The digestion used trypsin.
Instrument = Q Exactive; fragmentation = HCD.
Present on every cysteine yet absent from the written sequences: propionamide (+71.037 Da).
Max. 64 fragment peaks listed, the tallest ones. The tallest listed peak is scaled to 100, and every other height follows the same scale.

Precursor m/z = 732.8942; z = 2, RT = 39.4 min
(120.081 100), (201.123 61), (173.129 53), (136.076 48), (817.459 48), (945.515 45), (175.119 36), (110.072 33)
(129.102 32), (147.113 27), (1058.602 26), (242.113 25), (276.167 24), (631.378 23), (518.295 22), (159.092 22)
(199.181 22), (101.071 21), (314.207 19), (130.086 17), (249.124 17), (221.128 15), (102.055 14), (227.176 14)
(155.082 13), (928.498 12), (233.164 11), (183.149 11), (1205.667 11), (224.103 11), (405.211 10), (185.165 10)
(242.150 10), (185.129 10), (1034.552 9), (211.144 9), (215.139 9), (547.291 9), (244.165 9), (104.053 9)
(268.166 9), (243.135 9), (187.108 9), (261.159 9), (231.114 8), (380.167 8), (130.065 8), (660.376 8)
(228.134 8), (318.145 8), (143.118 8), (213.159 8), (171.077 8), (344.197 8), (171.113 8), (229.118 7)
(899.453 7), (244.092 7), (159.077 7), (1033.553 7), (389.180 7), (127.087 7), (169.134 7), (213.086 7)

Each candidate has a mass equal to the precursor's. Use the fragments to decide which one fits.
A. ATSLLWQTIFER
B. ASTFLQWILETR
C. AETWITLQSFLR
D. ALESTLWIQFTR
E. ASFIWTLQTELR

B

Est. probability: 99%
Ions assigned: 101.071 (imm. Q), 102.055 (imm. E), 120.081 (imm. F), 159.077 (b2), 159.092 (imm. W), 175.119 (y1), 242.113 (b3-H2O), 276.167 (y2), 389.180 (b4-H2O), 405.211 (y3), 518.295 (y4), 631.378 (y5), 817.459 (y6), 928.498 (y7-NH3), 945.515 (y7), 1058.602 (y8), 1205.667 (y9)